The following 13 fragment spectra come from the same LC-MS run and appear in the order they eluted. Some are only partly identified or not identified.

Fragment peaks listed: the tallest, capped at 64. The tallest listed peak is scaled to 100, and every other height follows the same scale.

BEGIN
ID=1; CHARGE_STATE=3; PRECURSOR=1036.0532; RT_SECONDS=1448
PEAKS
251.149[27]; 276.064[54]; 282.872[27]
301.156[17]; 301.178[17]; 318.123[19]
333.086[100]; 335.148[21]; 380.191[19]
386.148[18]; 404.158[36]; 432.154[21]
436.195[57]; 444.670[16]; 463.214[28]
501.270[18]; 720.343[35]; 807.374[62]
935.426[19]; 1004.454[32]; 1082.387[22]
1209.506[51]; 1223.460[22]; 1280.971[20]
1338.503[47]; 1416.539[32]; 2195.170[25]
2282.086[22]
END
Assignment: C(+57.02)DGVDDC(+57.02)GDRTDEQNC(+57.02)GGC(+57.02)QSGQVTC(+57.02)R
Probability: 90%
Also possible: -
Peak assignments:
335.148	y2+
436.195	y3+
720.343	y6+
807.374	y7+
935.426	y8+
1209.506	y11+
276.064	b2+
333.086	b3+
432.154	b4+
318.123	y2-NH3+
404.158	a4+

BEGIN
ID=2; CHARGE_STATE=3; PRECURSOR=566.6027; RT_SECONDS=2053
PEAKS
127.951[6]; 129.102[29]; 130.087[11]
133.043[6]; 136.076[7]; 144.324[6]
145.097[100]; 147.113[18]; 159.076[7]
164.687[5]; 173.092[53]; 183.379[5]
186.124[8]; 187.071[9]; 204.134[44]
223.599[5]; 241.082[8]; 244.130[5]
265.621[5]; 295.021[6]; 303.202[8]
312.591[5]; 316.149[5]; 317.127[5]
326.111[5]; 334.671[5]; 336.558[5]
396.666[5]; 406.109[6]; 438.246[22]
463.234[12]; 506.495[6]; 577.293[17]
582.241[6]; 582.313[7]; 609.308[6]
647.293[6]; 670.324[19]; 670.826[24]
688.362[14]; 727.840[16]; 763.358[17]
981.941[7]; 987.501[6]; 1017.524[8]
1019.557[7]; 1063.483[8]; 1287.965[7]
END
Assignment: TAADADGNRYSIC(+57.02)VGK
Probability: 99%
Also possible: -
Peak assignments:
147.113	y1+
204.134	y2+
303.202	y3+
463.234	y4+
577.293	y10++
670.324	y12++
727.840	y13++
763.358	y14++
173.092	b2+
244.130	b3+
129.102	y1-H2O+
130.087	y1-NH3+
186.124	y2-H2O+
145.097	a2+
159.076	int. AD-CO
187.071	int. AD
317.127	int. C(+57.02)VG
133.043	immonium C(cam)
136.076	immonium Y
670.826	y12++ isotope

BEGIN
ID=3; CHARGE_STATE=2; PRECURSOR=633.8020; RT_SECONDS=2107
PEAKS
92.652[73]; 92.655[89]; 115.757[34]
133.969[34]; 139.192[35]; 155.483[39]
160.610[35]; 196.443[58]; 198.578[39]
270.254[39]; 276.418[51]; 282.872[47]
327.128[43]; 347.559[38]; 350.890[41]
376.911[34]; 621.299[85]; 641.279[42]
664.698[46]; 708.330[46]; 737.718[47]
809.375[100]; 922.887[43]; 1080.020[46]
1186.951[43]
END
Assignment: QTDITSPYEGR
Probability: 90%
Also possible: -
Peak assignments:
621.299	y5+
708.330	y6+
809.375	y7+
327.128	b3-H2O+

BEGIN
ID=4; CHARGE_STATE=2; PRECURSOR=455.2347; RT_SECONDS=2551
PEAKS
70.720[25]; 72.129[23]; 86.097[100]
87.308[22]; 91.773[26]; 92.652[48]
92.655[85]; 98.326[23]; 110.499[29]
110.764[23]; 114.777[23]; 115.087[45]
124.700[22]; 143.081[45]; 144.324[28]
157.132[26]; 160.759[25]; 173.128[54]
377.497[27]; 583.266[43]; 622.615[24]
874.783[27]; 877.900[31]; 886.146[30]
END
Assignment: AAALC(+57.02)FTR
Probability: 90%
Also possible: -
Peak assignments:
583.266	y4+
143.081	b2+
115.087	a2+
86.097	immonium L/I

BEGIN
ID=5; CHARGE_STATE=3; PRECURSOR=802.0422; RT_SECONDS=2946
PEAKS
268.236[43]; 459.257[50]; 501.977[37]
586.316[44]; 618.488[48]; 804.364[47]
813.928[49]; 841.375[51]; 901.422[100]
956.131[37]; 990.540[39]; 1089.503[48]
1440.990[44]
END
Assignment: QSQLQVVDDGSSATSPESESGPAK
Probability: 60%
Also possible: -
Peak assignments:
459.257	y5+
804.364	y8+
901.422	y9+
1089.503	y11+

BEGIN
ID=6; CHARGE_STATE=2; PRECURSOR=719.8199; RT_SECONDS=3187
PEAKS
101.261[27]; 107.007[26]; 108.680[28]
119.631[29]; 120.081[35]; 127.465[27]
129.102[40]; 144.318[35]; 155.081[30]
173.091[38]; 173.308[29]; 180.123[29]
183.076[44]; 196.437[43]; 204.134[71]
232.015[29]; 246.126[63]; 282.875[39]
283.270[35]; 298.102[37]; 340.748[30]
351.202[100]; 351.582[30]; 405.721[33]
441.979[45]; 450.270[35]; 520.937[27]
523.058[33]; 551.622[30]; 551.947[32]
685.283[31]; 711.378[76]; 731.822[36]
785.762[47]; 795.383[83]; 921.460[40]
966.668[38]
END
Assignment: EADSDGGEEVVFGK
Probability: 90%
Also possible: -
Peak assignments:
204.134	y2+
351.202	y3+
450.270	y4+
921.460	y9+
129.102	y1-H2O+
183.076	b2-H2O+
298.102	b3-H2O+
173.091	a2+
120.081	immonium F

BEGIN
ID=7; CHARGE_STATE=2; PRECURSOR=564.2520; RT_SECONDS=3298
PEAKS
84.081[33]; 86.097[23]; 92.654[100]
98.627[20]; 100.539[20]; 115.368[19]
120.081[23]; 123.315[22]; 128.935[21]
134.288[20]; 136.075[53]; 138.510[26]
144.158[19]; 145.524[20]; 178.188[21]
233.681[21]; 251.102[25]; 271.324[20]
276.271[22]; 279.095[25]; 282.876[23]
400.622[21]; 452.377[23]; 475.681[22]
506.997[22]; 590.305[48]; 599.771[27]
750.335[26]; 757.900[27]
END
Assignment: YDVC(+57.02)MGGGLR
Probability: 90%
Also possible: -
Peak assignments:
590.305	y6+
750.335	y7+
279.095	b2+
251.102	a2+
86.097	immonium L/I
136.075	immonium Y

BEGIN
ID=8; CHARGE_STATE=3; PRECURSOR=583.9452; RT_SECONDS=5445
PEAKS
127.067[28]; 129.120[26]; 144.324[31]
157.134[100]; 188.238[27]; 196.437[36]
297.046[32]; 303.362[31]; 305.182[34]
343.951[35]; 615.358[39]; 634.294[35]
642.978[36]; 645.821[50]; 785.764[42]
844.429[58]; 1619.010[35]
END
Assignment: AIC(+57.02)DHMRDIWFGTK
Probability: 60%
Also possible: -
Peak assignments:
305.182	y3+
645.821	y10++
157.134	a2+

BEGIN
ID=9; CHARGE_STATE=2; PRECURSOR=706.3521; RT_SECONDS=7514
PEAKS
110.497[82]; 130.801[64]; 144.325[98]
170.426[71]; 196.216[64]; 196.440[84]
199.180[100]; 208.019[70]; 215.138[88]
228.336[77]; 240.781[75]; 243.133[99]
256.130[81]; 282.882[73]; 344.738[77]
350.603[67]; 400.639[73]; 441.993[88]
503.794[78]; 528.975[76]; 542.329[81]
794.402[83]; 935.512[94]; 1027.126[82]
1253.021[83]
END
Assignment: ELMMLFNSALDK
Probability: 60%
Also possible: -
Peak assignments:
794.402	y7+
243.133	b2+
215.138	a2+

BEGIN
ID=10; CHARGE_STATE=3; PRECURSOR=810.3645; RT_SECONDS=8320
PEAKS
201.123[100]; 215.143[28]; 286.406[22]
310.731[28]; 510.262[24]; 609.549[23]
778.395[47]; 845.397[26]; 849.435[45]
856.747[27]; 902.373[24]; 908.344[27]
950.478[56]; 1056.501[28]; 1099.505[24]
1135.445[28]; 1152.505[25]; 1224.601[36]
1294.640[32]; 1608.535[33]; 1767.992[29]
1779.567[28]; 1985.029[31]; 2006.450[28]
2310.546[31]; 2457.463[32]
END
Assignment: TGNESDDTLAMAC(+57.02)LTANC(+57.02)LLMK
Probability: 60%
Also possible: -
Peak assignments:
778.395	y6+
849.435	y7+
950.478	y8+
1294.640	y11+
1135.445	b11+

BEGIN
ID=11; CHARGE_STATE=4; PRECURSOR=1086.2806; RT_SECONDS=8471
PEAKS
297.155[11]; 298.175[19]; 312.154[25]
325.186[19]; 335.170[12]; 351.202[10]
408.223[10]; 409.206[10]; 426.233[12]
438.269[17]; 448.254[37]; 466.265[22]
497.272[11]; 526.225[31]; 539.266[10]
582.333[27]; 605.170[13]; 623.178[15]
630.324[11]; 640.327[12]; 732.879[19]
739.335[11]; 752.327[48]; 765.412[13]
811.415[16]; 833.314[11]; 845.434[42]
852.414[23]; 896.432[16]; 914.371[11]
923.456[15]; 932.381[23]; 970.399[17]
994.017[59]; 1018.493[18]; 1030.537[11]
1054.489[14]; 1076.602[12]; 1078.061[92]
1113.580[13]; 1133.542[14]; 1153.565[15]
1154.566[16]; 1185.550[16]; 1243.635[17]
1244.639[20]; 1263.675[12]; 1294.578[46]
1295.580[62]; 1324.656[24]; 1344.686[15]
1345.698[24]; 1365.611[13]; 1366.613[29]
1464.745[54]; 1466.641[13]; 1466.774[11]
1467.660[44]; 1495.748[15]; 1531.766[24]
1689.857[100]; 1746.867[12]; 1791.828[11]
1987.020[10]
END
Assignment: EMDSC(+57.02)PIVGEFPAQNDVNLAPAPSLPQPTLVQDMTEFKR
Probability: 90%
Also possible: -
Peak assignments:
811.415	y6+
1054.489	y8+
1153.565	y9+
1464.745	y12+
732.879	y12++
1689.857	y14+
845.434	y14++
1987.020	y17+
994.017	y17++
1078.061	y19++
1113.580	y20++
623.178	b5+
833.314	b7+
932.381	b8+
1746.867	y32-NH3++
605.170	b5-H2O+
914.371	b8-H2O+
297.155	int. PAQ
298.175	int. PSL
426.233	int. SLPQ
466.265	int. PAPSL
526.225	int. PAQND
1154.566	y9+ isotope

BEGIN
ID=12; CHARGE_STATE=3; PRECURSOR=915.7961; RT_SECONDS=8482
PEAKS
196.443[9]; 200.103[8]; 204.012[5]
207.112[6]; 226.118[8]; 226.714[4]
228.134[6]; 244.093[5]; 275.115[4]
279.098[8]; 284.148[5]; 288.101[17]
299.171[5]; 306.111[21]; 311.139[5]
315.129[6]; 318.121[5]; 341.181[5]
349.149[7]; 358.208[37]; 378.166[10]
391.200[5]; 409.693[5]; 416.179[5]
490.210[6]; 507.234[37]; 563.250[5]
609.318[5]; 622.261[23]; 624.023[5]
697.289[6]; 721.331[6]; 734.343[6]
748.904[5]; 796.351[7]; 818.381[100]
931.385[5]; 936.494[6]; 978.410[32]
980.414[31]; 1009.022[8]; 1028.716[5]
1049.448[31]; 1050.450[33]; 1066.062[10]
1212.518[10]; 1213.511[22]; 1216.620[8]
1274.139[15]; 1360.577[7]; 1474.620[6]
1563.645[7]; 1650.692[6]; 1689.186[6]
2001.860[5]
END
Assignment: AQDTAELFFEDVRLPGDAILGEPNK
Probability: 60%
Also possible: -
Peak assignments:
358.208	y3+
1009.022	y18++
200.103	b2+
315.129	b3+
416.179	b4+
341.181	y3-NH3+
Likely co-fragmented peptide: SSMIYDVINASSNFYAC(+57.02)PVDTAC(+57.02)R [z=3] - b3+ 306.111, y4+ 507.234, y5+ 622.261, b6+ 697.289, y6+ 721.331, b7+ 796.351, y7+ 818.381, y8+ 978.410, y9+ 1049.448, y10+ 1212.518

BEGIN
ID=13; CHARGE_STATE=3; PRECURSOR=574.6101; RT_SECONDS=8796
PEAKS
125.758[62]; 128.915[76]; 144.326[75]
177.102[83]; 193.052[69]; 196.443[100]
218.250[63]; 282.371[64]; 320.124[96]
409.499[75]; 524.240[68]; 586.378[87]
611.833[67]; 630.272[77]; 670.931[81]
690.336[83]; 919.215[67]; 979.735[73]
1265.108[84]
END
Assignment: GFDVLEEIEAAMNQR
Probability: 60%
Also possible: -
Peak assignments:
690.336	y6+
320.124	b3+
177.102	a2+

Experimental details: The sample comes from Sparus aurata. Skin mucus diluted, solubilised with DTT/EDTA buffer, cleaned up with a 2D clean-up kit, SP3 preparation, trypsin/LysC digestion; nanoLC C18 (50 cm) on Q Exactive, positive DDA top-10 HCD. Sample details: material: skin mucus; treatment: hypoxia. Proteins were subjected to digestion with trypsin. The spectra were recorded on Q Exactive.